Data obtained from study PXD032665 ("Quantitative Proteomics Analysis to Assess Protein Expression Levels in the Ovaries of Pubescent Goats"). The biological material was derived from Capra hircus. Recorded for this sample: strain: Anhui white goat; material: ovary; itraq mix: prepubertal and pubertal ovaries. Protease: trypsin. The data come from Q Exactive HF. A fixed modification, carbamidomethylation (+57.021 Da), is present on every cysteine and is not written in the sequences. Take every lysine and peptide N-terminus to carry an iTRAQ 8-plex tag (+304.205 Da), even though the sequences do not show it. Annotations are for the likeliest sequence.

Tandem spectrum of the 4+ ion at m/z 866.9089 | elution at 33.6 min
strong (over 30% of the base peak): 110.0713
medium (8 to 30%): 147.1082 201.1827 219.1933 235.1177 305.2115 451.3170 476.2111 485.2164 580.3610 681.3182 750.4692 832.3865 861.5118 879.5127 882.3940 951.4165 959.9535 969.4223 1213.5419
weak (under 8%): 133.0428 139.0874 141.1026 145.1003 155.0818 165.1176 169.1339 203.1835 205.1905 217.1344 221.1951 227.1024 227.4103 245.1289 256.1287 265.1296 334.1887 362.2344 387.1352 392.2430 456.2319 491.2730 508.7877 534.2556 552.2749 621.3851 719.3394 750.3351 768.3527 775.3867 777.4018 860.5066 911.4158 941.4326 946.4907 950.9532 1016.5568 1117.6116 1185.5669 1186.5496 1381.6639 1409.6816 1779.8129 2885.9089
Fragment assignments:
mz,ion
451.3170,y1+ +K
580.3610,y2+ +E
750.4692,y4+ +GL
879.5127,y5+ +E
1016.5568,y6+ +H
508.7877,y6++
1117.6116,y7+ +T
719.3394,y9++ +CC
832.3865,y11++ +PE
911.4158,y13++ +GT
959.9535,y14++ +P
392.2430,b1+ +S
552.2749,b2+ +C
681.3182,b3+ +E
768.3527,b4+ +S
882.3940,b5+ +N
969.4223,b6+ +S
1213.5419,b8+ +PF
1409.6816,b10+ +PV
861.5118,y5-H2O+
950.9532,y14-H2O++
534.2556,b2-H2O+
750.3351,b4-H2O+
951.4165,b6-H2O+
941.4326,b15-NH3++
1381.6639,a10+
155.0818,int PG
217.1344,int PF-CO
227.1024,int PE
235.1177,int HP
245.1289,int PF
256.1287,int PGT
334.1887,int PVH
387.1352,int PEC
110.0713,imm. H
133.0428,imm. C(cam)
305.2115,tag ion
Proposed sequence: SCESNSPFPVHPGTPECCTHEGLEK, probability 0.99
Calculated mass: 3463.6056 Da
Mass error: +0.2 ppm
Intensity explained: 72%
Residues the ladder does not order: P7-F8, P9-V10, G13-T14, P15-E16, G22-L23